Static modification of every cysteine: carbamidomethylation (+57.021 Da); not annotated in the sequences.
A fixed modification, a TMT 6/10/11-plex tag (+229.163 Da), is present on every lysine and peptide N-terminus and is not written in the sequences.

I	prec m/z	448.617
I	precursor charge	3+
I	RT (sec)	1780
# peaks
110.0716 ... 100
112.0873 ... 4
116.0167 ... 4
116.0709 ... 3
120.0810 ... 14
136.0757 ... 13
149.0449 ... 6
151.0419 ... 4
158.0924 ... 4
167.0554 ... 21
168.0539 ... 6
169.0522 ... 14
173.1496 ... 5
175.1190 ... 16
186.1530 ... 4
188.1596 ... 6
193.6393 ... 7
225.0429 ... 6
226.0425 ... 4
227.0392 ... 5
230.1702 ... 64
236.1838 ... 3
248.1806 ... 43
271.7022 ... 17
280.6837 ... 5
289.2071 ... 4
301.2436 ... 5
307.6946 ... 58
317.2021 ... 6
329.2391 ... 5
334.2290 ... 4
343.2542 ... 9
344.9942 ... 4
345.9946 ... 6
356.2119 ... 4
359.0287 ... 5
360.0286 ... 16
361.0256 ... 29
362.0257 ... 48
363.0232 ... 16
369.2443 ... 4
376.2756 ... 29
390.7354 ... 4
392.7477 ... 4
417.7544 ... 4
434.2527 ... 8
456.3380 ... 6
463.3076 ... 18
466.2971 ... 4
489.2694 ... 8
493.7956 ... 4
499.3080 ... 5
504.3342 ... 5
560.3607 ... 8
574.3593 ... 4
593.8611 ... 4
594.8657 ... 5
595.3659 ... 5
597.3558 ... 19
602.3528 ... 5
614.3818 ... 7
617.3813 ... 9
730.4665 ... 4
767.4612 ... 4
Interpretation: RLN[+0.9840]IGPSK
How sure: 0.98
Not ruled out: none in contention
PTMs: deamidation on N3
Chemical formula: C54[13C]8H108N14[15N]2O16
Calculated mass: 1342.8338 Da
Matched intensity: 31%
Bonds covered: 6 of 7
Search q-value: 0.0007
Protein match: Collagen alpha-3(VI) chain (COL6A3, P12111)
Residues: 1465-1472
Measured neutral mass: 1342.829 Da
Stretches of unproven order: L2-N3
Ion assignments: Imm-R-NH3 (112.09); b_1++ (193.64); whole tag (230.17); y_3++ (280.68); b_3++ (307.69); y_1 (376.28); b_5++ (392.75); y_2 (463.31); y_3 (560.36); b_3-NH3 (597.36); b_3 (614.38); y_4 (617.38); y_5 (730.47); b_5-NH3 (767.46)

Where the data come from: Biological source: Homo sapiens. Peptides were generated by digestion with trypsin. The instrument in this experiment was Q Exactive; ions were fragmented by HCD.